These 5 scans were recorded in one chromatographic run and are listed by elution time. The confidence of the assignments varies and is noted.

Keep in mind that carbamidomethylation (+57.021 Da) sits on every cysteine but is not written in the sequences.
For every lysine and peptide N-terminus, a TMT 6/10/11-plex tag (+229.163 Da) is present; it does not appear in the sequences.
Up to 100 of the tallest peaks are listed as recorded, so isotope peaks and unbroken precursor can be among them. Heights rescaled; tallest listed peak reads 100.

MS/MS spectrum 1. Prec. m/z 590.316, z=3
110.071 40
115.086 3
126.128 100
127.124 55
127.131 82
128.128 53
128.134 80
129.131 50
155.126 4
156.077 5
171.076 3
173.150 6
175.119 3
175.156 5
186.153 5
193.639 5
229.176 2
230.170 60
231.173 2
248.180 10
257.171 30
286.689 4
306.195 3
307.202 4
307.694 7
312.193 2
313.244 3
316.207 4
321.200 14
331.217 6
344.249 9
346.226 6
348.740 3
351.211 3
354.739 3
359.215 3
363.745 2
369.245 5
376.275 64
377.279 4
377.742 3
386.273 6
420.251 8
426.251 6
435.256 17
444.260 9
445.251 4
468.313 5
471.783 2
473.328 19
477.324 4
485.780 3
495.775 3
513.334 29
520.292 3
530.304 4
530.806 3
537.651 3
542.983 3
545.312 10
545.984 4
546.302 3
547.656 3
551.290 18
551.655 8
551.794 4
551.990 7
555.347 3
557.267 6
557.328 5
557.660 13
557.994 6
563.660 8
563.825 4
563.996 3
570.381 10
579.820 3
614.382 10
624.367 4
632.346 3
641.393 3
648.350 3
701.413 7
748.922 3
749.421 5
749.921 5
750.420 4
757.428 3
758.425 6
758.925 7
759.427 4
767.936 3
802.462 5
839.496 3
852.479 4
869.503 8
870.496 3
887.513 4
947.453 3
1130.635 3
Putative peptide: RVSS[+79.9663]LDTSTHK
Estimated confidence: 0.80
Alternatives: RVS[+79.9663]SLDTSTHK (confidence 0.20)
Positional isomers that this scan does not fully resolve.
Annotated peaks for the first candidate: 376.275 y1, 513.334 y2, 257.171 y2++, 614.382 y3, 307.694 y3++, 701.413 y4, 351.211 y4++, 802.462 y5, 386.273 b1, 193.639 b1++, 286.689 b3++, 468.313 b2-NH3, 555.347 b3-NH3, 641.393 b4-H3PO4, 321.200 b4-H3PO4++, 377.742 b5-H3PO4++, 869.503 b6-H3PO4, 435.256 b6-H3PO4++, 485.780 b7-H3PO4++, 579.820 b9-H3PO4++, 648.350 b10-H3PO4++, 557.660 p-H3PO4+++, 110.071 Imm-H, 230.170 cleaved tag, 126.128 reporter, 127.124 reporter, 127.131 reporter, 128.128 reporter, 128.134 reporter, 129.131 reporter, 231.173 cleaved tag iso1, 377.279 y1 iso1, 557.994 p-H3PO4+++ iso1

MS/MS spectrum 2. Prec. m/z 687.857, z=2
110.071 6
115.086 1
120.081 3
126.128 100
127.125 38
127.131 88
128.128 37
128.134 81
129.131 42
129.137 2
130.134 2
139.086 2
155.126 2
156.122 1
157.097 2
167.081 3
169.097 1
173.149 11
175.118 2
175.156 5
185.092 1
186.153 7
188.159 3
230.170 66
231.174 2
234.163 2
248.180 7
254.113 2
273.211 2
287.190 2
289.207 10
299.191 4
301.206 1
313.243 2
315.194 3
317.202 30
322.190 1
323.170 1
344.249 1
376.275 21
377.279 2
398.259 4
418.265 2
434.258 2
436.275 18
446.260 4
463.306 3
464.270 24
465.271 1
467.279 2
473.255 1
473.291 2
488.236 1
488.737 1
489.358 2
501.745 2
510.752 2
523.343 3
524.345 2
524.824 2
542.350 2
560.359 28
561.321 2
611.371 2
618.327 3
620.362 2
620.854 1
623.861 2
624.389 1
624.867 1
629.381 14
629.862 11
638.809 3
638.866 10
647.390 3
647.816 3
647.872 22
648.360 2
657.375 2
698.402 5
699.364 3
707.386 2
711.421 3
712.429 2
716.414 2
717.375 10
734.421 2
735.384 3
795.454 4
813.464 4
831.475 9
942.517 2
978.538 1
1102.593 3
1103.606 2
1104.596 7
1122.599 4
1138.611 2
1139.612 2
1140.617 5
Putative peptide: SFPSS[+79.9663]PSK
Estimated confidence: 0.98
Elemental formula: C53[13C]8H98N11[15N]2O20P; Intensity explained: 75%; Cleavages seen: 7 of 7
Annotated peaks: 376.275 y1, 463.306 y2, 560.359 y3, 317.202 b1, 464.270 b2, 561.321 b3, 648.360 b4, 542.350 y3-H2O, 629.381 y4-H3PO4, 315.194 y4-H3PO4++, 716.414 y5-H3PO4, 813.464 y6-H3PO4, 446.260 b2-H2O, 717.375 b5-H3PO4, 289.207 a1, 436.275 a2, 620.362 a4, 638.866 p-H3PO4++, 120.081 Imm-F, 230.170 cleaved tag, 126.128 reporter, 127.125 reporter, 127.131 reporter, 128.128 reporter, 128.134 reporter, 129.131 reporter, 129.137 reporter, 130.134 reporter, 231.174 cleaved tag iso1, 377.279 y1 iso1, 465.271 b2 iso1

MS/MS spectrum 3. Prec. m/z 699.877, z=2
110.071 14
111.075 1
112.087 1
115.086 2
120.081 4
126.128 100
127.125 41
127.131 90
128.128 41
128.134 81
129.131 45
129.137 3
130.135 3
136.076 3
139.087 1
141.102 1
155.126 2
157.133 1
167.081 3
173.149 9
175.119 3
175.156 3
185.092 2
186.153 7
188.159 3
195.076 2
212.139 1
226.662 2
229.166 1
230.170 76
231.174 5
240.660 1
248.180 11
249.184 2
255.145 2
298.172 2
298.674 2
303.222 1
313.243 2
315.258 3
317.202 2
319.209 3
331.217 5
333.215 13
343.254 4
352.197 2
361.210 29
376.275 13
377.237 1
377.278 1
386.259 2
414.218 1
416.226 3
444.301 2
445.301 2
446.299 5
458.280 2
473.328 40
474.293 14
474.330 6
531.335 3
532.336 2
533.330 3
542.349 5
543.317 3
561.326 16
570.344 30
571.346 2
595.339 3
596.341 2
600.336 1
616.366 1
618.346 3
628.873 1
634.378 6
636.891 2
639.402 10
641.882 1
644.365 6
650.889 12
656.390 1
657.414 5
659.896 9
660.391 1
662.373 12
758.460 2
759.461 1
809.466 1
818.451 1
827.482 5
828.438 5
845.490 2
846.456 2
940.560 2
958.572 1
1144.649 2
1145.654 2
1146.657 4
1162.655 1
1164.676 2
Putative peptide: MISTPS[+79.9663]PK
Estimated confidence: 0.65
Alternatives: MIST[+79.9663]PSPK (confidence 0.25); MIS[+79.9663]TPSPK (confidence 0.05)
Positional isomers that this scan does not fully resolve.
Annotated peaks for the first candidate: 376.275 y1, 473.328 y2, 361.210 b1, 474.293 b2, 561.326 b3, 662.373 b4, 542.349 y3-H3PO4, 639.402 y4-H3PO4, 827.482 y6-H3PO4, 940.560 y7-H3PO4, 543.317 b3-H2O, 644.365 b4-H2O, 333.215 a1, 446.299 a2, 533.330 a3, 634.378 a4, 650.889 p-H3PO4++, 230.170 cleaved tag, 126.128 reporter, 127.125 reporter, 127.131 reporter, 128.128 reporter, 128.134 reporter, 129.131 reporter, 129.137 reporter, 130.135 reporter, 231.174 cleaved tag iso1, 377.278 y1 iso1, 474.330 y2 iso1

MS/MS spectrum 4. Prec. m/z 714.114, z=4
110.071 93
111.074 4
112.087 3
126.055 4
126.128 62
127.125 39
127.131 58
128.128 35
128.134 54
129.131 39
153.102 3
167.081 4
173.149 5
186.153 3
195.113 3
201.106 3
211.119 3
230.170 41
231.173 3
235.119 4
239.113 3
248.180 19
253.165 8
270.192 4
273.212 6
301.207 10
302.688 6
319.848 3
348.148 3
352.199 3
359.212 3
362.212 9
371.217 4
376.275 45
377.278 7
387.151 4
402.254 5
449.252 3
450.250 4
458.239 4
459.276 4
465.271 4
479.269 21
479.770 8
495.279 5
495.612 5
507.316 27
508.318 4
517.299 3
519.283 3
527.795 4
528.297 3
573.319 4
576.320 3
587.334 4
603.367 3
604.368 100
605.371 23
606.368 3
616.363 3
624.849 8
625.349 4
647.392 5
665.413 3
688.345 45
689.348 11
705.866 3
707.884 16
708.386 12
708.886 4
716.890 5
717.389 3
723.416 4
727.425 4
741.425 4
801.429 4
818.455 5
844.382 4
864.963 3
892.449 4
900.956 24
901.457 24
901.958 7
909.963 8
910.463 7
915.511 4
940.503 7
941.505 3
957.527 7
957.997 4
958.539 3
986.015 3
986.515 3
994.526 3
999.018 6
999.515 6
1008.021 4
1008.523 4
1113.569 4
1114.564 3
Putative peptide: ATGNDLRPPPPS[+79.9663]PSSDLTHPMK
Estimated confidence: 0.65
Alternatives: ATGNDLRPPPPSPSS[+79.9663]DLTHPMK (confidence 0.20); ATGNDLRPPPPSPS[+79.9663]SDLTHPMK (confidence 0.15)
Positional isomers that this scan does not fully resolve.
Annotated peaks for the first candidate: 376.275 y1, 507.316 y2, 604.368 y3, 302.688 y3++, 741.425 y4, 371.217 y4++, 301.207 b1, 402.254 b2, 459.276 b3, 573.319 b4, 688.345 b5, 801.429 b6, 957.527 b7, 479.269 b7++, 527.795 b8++, 576.320 b9++, 624.849 b10++, 723.416 y4-H2O, 705.866 y11-H3PO4++, 940.503 b7-NH3, 519.283 b8-NH3++, 707.884 b12-H3PO4++, 900.956 b16-H3PO4++, 1008.021 b18-H3PO4++, 273.212 a1, 195.113 internal-PP, 211.119 internal-TH-CO, 235.119 internal-HP, 239.113 internal-TH, 270.192 internal-LR, 352.199 internal-LTH, 387.151 internal-PSSD, 449.252 internal-LTHP, 110.071 Imm-H, 112.087 Imm-R-NH3, 230.170 cleaved tag, 126.128 reporter, 127.125 reporter, 127.131 reporter, 128.128 reporter, 128.134 reporter, 129.131 reporter, 111.074 Imm-H iso1, 231.173 cleaved tag iso1, 377.278 y1 iso1, 479.770 b7++ iso1, 508.318 y2 iso1, 528.297 b8++ iso1, 605.371 y3 iso1, 625.349 b10++ iso1, 689.348 b5 iso1, 708.386 b12-H3PO4++ iso1, 708.886 b12-H3PO4++ iso2, 901.457 b16-H3PO4++ iso1, 901.958 b16-H3PO4++ iso2, 941.505 b7-NH3 iso1, 958.539 b7 iso1, 1008.523 b18-H3PO4++ iso1

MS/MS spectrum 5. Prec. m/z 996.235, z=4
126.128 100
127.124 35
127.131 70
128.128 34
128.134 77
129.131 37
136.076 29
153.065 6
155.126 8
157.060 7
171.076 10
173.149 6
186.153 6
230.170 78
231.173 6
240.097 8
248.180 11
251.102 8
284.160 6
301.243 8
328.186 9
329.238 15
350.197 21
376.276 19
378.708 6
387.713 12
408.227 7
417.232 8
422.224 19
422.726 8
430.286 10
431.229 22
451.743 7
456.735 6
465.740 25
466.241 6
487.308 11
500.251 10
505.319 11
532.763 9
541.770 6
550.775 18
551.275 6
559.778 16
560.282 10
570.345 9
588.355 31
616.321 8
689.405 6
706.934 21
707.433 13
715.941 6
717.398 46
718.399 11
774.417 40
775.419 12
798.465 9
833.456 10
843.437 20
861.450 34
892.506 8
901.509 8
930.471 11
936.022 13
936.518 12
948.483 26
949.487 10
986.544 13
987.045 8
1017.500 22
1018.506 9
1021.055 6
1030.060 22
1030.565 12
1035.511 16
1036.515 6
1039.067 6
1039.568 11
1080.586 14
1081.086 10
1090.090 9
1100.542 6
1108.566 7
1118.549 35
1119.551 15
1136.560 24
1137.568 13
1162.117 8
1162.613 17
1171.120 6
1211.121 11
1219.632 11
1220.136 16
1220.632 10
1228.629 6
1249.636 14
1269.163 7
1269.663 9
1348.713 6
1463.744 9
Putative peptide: VTGTEGSSSTLVDY[+79.9663]TSTSSTGGS[+79.9663]PVRKSEEK
Estimated confidence: 0.30
Alternatives: VTGTEGSSSTLVDY[+79.9663]TSTSSTGGSPVRKS[+79.9663]EEK (confidence 0.15); VTGTEGSSSTLVDYT[+79.9663]STSSTGGS[+79.9663]PVRKSEEK (confidence 0.15); VTGTEGSSSTLVDY[+79.9663]TSTSST[+79.9663]GGSPVRKSEEK (confidence 0.10); something unlisted (confidence 0.30)
Positional isomers that this scan does not fully resolve.
Annotated peaks for the first candidate: 376.276 y1, 505.319 y2, 715.941 y8++, 329.238 b1, 430.286 b2, 487.308 b3, 588.355 b4, 717.398 b5, 774.417 b6, 861.450 b7, 948.483 b8, 1035.511 b9, 1136.560 b10, 1249.636 b11, 1348.713 b12, 1463.744 b13, 706.934 y8-H2O++, 901.509 y13-H3PO4++, 1039.067 y16-H3PO4++, 570.345 b4-H2O, 843.437 b7-H2O, 930.471 b8-H2O, 1017.500 b9-H2O, 1118.549 b10-H2O, 301.243 a1, 689.405 a5, 833.456 a7, 1108.566 a10, 328.186 internal-LVD, 136.076 Imm-Y, 230.170 cleaved tag, 126.128 reporter, 127.124 reporter, 127.131 reporter, 128.128 reporter, 128.134 reporter, 129.131 reporter, 231.173 cleaved tag iso1, 707.433 y8-H2O++ iso1, 718.399 b5 iso1, 775.419 b6 iso1, 949.487 b8 iso1, 1018.506 b9-H2O iso1, 1036.515 b9 iso1, 1039.568 y16-H3PO4++ iso1, 1119.551 b10-H2O iso1, 1137.568 b10 iso1

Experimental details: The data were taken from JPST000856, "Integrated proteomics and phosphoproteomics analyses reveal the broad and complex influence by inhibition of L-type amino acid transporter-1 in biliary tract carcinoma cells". The specimen is from Homo sapiens. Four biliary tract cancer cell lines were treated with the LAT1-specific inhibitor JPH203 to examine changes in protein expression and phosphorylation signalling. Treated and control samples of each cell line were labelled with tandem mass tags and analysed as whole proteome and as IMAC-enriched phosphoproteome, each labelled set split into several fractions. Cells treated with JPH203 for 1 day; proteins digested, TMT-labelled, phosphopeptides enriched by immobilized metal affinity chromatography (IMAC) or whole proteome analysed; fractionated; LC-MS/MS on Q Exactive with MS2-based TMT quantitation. Sample details: strain: HuCCT1; material: biliary tract cancer cells; extract: IMAC phosphopeptide enrichment. Enzymatic digestion was performed using trypsin. Mass spectrometer: Q Exactive.